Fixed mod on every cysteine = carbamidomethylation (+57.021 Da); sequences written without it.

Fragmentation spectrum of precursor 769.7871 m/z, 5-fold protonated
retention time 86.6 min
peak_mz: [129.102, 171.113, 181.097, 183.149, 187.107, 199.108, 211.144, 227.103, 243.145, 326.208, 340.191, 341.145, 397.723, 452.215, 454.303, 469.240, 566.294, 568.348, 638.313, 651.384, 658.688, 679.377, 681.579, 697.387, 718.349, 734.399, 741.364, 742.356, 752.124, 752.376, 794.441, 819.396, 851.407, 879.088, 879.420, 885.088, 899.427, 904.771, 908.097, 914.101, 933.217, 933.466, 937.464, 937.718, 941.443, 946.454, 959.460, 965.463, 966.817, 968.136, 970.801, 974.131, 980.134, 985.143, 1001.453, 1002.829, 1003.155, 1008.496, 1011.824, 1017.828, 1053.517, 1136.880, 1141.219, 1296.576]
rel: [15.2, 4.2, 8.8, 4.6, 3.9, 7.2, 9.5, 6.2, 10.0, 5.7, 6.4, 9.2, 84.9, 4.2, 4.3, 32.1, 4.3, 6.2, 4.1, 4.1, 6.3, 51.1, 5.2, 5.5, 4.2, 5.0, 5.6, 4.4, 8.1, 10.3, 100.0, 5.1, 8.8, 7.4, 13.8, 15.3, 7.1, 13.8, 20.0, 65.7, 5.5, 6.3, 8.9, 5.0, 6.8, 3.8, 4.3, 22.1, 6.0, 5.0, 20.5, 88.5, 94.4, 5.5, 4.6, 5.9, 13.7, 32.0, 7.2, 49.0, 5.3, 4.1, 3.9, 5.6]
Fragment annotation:
171.11 PT-CO internal
181.10 PT-H2O internal
187.11 b2
199.11 PT internal
211.14 y2-H2O
227.10 PE internal
243.15 NK internal
326.21 y3
340.19 y6-H2O^2+
341.15 PEN internal
397.72 y7^2+
454.30 y4
469.24 PENK internal
566.29 PENKP internal
568.35 y5
679.38 y6-H2O
697.39 y6
718.35 b7
794.44 y7
819.40 b8
851.41 b25^3+
885.09 b26^3+
914.10 b27^3+
946.45 b28^3+
966.82 y28^3+
980.13 b29^3+
1017.83 b30^3+
1296.58 b12
Best hit: VSSRSNSTQSFDEALRDASRAASGATSPTIPENKPLP (high)
Chemical formula: C160H262N50O60 | Calculated mass: 3843.8987 Da | From protein: Tumor protein D54 isoform X1 (LOC113501754, A0A7E5WF38)

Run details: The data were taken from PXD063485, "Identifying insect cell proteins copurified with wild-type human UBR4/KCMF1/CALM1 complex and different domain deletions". Biological source: Trichoplusia ni. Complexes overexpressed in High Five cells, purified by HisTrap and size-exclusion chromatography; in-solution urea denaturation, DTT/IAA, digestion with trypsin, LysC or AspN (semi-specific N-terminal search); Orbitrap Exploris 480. Conditions of this sample: strain: High Five cells; material: purified recombinant human UBR4/KCMF1/CALM1 complex with copurified insect proteins; extract: HisTrap affinity and size-exclusion purification. Digestion: trypsin. Fragment spectra were generated by HCD and measured on Orbitrap Exploris 480.